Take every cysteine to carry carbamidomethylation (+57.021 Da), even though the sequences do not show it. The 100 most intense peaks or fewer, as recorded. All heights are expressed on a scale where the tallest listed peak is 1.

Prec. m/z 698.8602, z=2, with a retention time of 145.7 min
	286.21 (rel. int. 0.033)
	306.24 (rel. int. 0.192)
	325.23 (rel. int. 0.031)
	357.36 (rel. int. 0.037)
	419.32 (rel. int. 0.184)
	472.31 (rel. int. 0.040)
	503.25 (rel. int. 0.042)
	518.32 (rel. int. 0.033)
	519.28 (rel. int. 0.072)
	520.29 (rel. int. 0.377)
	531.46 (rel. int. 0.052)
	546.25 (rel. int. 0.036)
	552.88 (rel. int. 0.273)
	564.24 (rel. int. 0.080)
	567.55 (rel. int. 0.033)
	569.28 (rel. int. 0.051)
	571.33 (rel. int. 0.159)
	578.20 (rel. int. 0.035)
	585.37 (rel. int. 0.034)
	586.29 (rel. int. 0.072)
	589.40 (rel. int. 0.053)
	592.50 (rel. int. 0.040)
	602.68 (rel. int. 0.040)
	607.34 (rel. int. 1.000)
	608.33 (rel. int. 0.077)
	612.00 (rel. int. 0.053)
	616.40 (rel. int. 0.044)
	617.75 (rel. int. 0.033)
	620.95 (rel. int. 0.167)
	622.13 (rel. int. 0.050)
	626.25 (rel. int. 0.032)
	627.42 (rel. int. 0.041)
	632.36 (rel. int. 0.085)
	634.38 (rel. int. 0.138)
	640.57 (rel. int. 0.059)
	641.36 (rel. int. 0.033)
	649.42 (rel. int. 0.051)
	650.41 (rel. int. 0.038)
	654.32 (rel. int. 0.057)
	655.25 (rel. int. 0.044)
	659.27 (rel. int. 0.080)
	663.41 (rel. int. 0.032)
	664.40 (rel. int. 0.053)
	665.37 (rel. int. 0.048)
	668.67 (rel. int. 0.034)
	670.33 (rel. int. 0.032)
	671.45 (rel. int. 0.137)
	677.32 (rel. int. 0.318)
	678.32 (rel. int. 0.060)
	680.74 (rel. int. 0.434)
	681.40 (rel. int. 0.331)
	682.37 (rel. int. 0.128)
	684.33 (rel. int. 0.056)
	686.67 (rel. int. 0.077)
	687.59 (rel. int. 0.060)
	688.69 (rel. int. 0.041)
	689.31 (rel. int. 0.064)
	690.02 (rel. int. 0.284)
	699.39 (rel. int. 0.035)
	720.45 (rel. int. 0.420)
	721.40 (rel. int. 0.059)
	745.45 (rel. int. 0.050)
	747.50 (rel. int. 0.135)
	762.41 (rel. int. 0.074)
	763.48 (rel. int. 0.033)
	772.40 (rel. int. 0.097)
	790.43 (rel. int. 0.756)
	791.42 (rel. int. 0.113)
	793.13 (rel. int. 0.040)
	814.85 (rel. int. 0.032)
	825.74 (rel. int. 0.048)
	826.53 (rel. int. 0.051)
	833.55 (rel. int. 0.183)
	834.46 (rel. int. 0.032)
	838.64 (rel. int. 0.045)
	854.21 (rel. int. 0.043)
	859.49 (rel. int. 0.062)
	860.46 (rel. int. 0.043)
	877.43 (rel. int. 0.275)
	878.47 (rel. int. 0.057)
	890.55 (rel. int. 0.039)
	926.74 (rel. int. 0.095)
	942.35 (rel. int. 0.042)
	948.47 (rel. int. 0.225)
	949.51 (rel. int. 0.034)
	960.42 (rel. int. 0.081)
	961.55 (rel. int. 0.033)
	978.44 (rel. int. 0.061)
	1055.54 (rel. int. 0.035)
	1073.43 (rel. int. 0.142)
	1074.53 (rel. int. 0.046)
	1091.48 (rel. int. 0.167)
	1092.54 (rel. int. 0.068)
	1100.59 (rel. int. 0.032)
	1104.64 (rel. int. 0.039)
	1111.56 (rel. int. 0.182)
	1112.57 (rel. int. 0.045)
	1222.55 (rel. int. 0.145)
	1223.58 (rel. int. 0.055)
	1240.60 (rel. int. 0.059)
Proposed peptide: GVEYDLLSTLMR
Est. probability: 99%
Backbone bonds with an ion: 10 of 11
Protein match: Uncharacterized protein (A0A8W8KZA3)
Protein positions: 118-129
Observed mass: 1395.706 Da
Peak labels:
- b3, 286.21
- y2, 306.24
- y3, 419.32
- y4-17, 503.25
- y4, 520.29
- b5-18, 546.25
- b5, 564.24
- y5, 607.34
- y5+i, 608.33
- y10(2+), 620.95
- b6-18, 659.27
- b6, 677.32
- b6+i, 678.32
- precursor-18(2+), 690.02
- y6, 720.45
- y6+i, 721.40
- a7, 762.41
- b7-18, 772.40
- b7, 790.43
- b7+i, 791.42
- y7, 833.55
- y7+i, 834.46
- b8-18, 859.49
- b8-18+i, 860.46
- b8, 877.43
- b8+i, 878.47
- y8, 948.47
- y8+i, 949.51
- b9-18, 960.42
- b9-18+i, 961.55
- b9, 978.44
- b10, 1091.48
- b10+i, 1092.54
- y9, 1111.56
- y9+i, 1112.57
- b11, 1222.55
- y10, 1240.60

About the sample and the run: Species: Magallana gigas. The sample: material: gill mitochondria; extract: phosphoprotein-enriched mitochondrial proteins. The protein sample was treated with trypsin for digestion. Fragmentation mode: CID. Fragment m/z values are accurate only to about 0.5.